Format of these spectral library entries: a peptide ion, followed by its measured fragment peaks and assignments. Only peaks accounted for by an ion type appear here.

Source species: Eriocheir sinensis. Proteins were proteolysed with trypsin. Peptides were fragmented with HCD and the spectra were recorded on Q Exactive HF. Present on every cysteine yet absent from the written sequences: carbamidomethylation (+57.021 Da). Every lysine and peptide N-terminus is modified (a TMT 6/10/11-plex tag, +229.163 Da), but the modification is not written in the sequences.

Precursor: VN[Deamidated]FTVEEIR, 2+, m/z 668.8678
102.055, 11 [imm(E)];
120.081, 8 [imm(F)];
158.092, 10 [y1-NH3];
175.119, 47 [y1];
230.170, 87 [whole tag];
271.176, 10 [y2-NH3];
288.203, 68 [y2];
301.243, 24 [a1];
329.238, 26 [b1];
417.244, 16 [y3];
444.265, 100 [b2];
692.382, 8 [b4];
791.451, 8 [b5];
893.471, 73 [y7];
920.493, 13 [b6];
1008.498, 28 [y8];
1049.535, 23 [b7]
Certainty: confident